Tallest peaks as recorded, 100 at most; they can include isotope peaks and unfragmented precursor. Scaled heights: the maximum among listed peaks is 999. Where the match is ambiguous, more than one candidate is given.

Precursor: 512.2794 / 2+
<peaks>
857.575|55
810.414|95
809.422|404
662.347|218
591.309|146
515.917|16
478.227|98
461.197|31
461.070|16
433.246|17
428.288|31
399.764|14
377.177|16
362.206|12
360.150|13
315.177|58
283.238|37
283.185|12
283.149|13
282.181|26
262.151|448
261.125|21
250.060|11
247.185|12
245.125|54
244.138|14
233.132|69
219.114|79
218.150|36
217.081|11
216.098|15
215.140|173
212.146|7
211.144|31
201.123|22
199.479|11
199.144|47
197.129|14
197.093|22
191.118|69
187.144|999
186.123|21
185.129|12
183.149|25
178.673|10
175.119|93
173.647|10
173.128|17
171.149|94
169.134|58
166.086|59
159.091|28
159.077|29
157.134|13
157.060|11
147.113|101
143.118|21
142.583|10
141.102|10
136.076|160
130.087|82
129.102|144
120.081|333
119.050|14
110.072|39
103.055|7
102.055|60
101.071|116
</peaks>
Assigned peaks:
a2	187.144
y2	262.151
y7	809.422
imm. F	120.081
y6	662.347
b2	215.140
y5	591.309
y4	478.227
y1	175.119
FA internal	219.114
FA-CO internal	191.118
y2-NH3	245.125
y4-NH3	461.197
b4	433.246
y3	377.177
b2-H2O	197.129
y2-H2O	244.138
y3-NH3	360.150
AI-CO internal	157.134
b3	362.206
AI internal	185.129
TD internal	217.081
First choice: TIFAITDSR
Probability: 99%
Lower-ranked matches: none
Chemical formula: C45H74N12O15; Theoretical neutral mass: 1022.5397 Da; Mass error: +4.5 ppm; Bonds covered: 7 of 8; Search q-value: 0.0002; Observed mass: 1022.544 Da; Residues the ladder does not order: T1-I2

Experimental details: The sample: organism: Treponema pedis; material: cell pellet. The protease here was trypsin. The mass spectrometer was Q Exactive.